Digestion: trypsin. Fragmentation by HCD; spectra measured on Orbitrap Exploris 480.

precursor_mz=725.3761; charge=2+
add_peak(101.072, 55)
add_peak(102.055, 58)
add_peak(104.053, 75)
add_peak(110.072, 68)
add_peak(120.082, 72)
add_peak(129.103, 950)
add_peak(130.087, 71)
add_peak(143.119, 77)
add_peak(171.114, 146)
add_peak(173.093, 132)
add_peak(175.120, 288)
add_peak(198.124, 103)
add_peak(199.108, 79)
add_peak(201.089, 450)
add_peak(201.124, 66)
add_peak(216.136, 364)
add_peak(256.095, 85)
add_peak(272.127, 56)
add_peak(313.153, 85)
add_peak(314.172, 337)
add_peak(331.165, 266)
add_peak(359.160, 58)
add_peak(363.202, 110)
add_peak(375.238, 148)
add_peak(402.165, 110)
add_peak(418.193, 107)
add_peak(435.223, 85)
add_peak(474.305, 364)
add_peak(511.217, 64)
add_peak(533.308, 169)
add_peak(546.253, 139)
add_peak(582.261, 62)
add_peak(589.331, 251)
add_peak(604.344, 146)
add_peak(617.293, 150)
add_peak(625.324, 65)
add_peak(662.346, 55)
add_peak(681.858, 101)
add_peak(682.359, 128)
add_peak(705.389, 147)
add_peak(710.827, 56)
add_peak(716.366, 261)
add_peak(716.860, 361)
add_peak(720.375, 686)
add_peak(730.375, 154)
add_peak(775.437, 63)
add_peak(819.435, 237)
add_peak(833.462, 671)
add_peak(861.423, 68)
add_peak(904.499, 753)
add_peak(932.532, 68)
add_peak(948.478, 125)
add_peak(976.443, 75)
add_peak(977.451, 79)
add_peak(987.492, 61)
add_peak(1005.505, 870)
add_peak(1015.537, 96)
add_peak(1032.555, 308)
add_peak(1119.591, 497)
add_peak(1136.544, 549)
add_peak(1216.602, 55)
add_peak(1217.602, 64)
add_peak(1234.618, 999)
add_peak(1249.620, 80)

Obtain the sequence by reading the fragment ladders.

Precursor m/z = 725.3761, charge = 2+, neutral mass = 1448.738 Da.

y series, C-terminal end first, starting from the mass of water plus a proton (19.018):
y1 175.120: +156.102 = R
y3 375.238: +200.118 = a gap that could be L/I + S, or T + V
y4 474.305: +99.067 = V
y5 589.331: +115.026 = D
y6 720.375: +131.044 = M
y7 833.462: +113.087 = L/I
y8 904.499: +71.037 = A
y9 1032.555: +128.056 = Q
y10 1119.591: +87.036 = S
y11 1234.618: +115.027 = D
Final y -> MH+: 215.13 = a gap that could be K + S

Starting from a proton (1.007), the b series reads from the N-terminus:
b2 216.136: +215.129 = a gap that could be K + S
b3 331.165: +115.029 = D
b4 418.193: +87.028 = S
b5 546.253: +128.060 = Q
b6 617.293: +71.040 = A
b7 730.375: +113.082 = L/I
b8 861.423: +131.048 = M
b9 976.443: +115.020 = D

Result: {215.129}DSQALMDV{200.118}R, incomplete where a mass is shown. I and L are not distinguished.

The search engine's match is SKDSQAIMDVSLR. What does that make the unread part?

215.129: SK, 215.127 by calculation
200.118: SL, 200.116 by calculation
The whole peptide comes to 1448.729 Da, against 1448.738 measured.

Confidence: 99%
What each peak is: y1 (175.12) | y3 (375.24) | y4 (474.31) | y5 (589.33) | y6 (720.38) | y7 (833.46) | y8 (904.50) | y9 (1032.56) | y10 (1119.59) | y11 (1234.62) | y12^2+ (681.86) | b2 (216.14) | b3 (331.17) | b4 (418.19) | b5 (546.25) | b6 (617.29) | b7 (730.38) | b8 (861.42) | b9 (976.44) | y9-NH3 (1015.54) | y11-H2O (1216.60) | y11-NH3 (1217.60) | b2-H2O (198.12) | b2-NH3 (199.11) | b3-H2O (313.15) | precursor-H2O^2+ (716.37) | precursor-NH3^2+ (716.86) | int. SL (201.12) | int. DSQA (402.17) | immonium Q (101.07) | immonium M (104.05) | y12^2+ isotope (682.36) | b9 isotope (977.45)